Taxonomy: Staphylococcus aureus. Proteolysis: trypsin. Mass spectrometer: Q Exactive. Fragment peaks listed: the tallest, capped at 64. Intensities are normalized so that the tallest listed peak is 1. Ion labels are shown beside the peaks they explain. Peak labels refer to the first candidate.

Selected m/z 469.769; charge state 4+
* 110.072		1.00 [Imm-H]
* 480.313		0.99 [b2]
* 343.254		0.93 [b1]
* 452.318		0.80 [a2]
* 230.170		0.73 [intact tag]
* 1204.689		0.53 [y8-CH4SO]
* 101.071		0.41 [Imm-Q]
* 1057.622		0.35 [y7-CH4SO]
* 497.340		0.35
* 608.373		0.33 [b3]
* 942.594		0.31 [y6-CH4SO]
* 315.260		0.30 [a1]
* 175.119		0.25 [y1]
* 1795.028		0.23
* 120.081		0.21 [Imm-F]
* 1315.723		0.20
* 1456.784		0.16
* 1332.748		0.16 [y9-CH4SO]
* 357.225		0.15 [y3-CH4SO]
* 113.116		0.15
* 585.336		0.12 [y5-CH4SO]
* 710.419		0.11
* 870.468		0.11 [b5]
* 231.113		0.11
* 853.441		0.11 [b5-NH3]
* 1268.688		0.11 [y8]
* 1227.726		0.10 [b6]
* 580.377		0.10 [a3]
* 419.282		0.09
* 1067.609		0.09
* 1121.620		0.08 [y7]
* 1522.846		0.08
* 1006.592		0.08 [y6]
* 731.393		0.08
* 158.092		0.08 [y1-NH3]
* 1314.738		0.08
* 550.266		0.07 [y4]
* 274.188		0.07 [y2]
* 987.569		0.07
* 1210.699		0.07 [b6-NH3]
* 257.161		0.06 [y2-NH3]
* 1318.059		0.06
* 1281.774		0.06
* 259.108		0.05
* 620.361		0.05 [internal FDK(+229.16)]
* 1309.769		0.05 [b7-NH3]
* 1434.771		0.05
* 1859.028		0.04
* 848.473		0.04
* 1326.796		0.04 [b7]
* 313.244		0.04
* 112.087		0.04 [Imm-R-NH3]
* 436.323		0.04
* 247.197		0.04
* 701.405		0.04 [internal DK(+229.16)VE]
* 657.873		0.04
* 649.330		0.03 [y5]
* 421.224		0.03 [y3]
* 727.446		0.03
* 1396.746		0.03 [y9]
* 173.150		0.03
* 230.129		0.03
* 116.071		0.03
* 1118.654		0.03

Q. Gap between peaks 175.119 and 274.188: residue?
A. The residue mass of valine (V) is 99.068, which matches the gap of 99.069.

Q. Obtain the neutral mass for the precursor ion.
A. Neutral mass: 1875.047 Da; formula: (m/z − 1.00728) × 4.

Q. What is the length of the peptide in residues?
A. It has 11 residues.

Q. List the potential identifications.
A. {"(+229.16)-LHQFDK(+229.16)VEM(+15.99)VR": "firm"}

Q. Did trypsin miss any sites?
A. 1, namely after K6.

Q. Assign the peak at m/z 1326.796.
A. At m/z 1326.796 the ion is b7, which denotes the first 7 residues (LHQFDKV), charge 1+.